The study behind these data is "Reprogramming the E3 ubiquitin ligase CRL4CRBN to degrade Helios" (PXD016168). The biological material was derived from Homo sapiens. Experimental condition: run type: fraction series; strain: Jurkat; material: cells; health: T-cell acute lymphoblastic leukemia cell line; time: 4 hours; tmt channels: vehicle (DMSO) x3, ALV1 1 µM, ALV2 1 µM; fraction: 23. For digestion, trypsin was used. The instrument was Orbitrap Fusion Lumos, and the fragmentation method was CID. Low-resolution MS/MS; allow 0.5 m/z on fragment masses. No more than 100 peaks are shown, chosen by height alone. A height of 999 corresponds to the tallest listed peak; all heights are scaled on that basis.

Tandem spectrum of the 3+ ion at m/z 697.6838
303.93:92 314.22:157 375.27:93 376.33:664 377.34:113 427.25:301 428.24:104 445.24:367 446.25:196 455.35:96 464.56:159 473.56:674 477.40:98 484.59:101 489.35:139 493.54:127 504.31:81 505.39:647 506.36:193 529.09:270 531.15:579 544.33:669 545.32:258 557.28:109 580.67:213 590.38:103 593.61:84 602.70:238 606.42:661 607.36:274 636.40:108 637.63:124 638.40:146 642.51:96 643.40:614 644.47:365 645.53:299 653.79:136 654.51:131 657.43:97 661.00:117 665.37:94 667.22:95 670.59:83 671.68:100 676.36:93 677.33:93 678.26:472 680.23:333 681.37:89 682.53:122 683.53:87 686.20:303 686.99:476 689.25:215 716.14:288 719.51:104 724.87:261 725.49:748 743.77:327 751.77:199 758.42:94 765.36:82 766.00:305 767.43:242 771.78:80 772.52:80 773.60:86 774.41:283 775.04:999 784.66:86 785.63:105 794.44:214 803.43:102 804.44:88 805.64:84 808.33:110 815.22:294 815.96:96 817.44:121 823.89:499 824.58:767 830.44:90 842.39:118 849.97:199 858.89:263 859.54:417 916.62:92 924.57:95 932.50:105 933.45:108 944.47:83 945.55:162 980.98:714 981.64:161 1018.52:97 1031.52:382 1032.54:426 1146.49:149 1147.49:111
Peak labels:
y1: 376.33
y2: 505.39
y3: 606.42
y4: 719.51
y6: 945.55
y6²⁺: 473.56
y8²⁺: 580.67
y10²⁺: 724.87
y11²⁺: 774.41
y12²⁺: 823.89
y15²⁺: 981.64
b4: 445.24
b5: 544.33
b6: 643.40
b7: 803.43
b8: 932.50
b9: 1031.52
b10: 1146.49
b12²⁺: 686.99
b13²⁺: 743.77
b4-H2O: 427.25
y1 M+1: 377.34
b4-H2O M+1: 428.24
y2 M+1: 506.36
b5 M+1: 545.32
y3 M+1: 607.36
b10 M+1: 1147.49
Plausible peptides:
#1 [+42.0106]-SDSLVVC[+57.0215]EVDPELTEK[+229.1629], 99%
Modifications: acetylation on the N-terminus, carbamidomethylation on C7 and a TMT 6/10/11-plex tag on K16
Formula: C86[13C]4H148N19[15N]O34S
Precursor mass error: +0.2 ppm
Observed mass: 2090.030 Da
Order taken from the database: D2-L4, P11-E12